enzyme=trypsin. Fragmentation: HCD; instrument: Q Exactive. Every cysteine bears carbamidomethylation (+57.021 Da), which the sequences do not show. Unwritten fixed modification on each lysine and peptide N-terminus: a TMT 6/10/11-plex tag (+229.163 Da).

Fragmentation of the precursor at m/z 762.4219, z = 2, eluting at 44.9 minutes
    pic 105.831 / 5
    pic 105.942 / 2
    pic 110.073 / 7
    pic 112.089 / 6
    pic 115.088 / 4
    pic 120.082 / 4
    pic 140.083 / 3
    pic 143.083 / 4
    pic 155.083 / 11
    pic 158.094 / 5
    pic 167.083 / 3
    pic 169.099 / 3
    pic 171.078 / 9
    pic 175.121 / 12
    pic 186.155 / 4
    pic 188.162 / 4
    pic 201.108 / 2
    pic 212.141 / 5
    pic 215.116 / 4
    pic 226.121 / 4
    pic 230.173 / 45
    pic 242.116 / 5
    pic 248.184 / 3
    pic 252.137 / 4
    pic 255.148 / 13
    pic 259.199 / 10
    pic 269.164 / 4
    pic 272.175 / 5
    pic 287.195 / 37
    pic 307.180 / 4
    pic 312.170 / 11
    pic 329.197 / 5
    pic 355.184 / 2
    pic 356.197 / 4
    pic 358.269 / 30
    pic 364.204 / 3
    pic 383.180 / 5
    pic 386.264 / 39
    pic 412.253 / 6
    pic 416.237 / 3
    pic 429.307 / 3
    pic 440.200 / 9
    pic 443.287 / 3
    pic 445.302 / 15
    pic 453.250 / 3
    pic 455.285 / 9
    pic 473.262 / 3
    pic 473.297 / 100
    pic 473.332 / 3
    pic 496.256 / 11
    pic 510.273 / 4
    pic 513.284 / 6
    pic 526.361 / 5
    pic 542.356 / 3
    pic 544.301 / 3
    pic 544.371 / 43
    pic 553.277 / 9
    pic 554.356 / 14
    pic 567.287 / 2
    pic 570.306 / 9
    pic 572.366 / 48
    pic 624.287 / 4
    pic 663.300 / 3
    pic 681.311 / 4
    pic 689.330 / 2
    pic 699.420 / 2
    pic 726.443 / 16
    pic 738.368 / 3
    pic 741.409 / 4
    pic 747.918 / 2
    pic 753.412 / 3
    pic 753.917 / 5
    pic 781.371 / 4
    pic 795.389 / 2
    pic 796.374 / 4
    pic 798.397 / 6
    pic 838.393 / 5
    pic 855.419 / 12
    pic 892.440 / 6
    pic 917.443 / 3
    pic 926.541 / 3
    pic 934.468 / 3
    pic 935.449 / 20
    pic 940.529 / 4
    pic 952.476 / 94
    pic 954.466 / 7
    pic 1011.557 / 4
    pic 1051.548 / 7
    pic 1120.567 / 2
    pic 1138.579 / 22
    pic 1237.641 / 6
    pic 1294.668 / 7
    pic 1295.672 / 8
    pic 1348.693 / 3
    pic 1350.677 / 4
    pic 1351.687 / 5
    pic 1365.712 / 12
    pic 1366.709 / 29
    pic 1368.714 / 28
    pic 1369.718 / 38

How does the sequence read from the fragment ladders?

The neutral mass is 1522.829 Da for the 2+ precursor at m/z 762.4219.

For the y series, read from the C-terminus and start from water plus a proton (19.018):
y1 175.121: +156.103 = R
y2 272.175: +97.054 = P
y3 329.197: +57.022 = G
y5 513.284: +184.087 = a gap that may be P + S (this step gives no order)
y6 570.306: +57.022 = G
y8 798.397: +228.091 = a gap that may be M + P, or N + N (this step gives no order)
y9 855.419: +57.022 = G
y10 952.476: +97.057 = P
y11 1051.548: +99.072 = V
y12 1138.579: +87.031 = S
y13 1237.641: +99.062 = V
Spacing between the final y ion and MH+: 286.20 = G with the terminal +229.16

b series, reading in from the N-terminus, initial value a proton (1.007):
b1 287.195: +286.188 = G with the terminal +229.16
b2 386.264: +99.069 = V
b3 473.297: +87.033 = S
b4 572.366: +99.069 = V
b6 726.443: +154.077 = a gap that may be G + P (this step gives no order)
b(n) 1011.557: +285.114 = unidentified residues

Result: GVSVPG[228.091 Da]G[184.087 Da]GPR, incomplete where a mass is shown.

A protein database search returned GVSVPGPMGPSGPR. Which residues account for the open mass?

PM accounts for the 228.091 gap (calc. 228.093).
PS accounts for the 184.087 gap (calc. 184.085).
Total: 1522.813 Da calculated, 1522.829 Da from the precursor.

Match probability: 99%
Labelled peaks:
175.12	y1
272.18	y2
329.20	y3
513.28	y5
570.31	y6
798.40	y8
855.42	y9
952.48	y10
1051.55	y11
1138.58	y12
1237.64	y13
287.20	b1
386.26	b2
473.30	b3
572.37	b4
726.44	b6
1011.56	b9
158.09	y1-NH3
255.15	y2-NH3
312.17	y3-NH3
496.26	y5-NH3
553.28	y6-NH3
781.37	y8-NH3
838.39	y9-NH3
934.47	y10-H2O
935.45	y10-NH3
1120.57	y12-H2O
455.29	b3-H2O
554.36	b4-H2O
259.20	a1
358.27	a2
445.30	a3
544.37	a4
753.41	parent-H2O++
155.08	int(PG)
242.12	int(GPS)
252.14	int(PGP)
383.18	int(PGPM)
440.20	int(PGPMG)
112.09	R-NH3 immonium
230.17	whole tag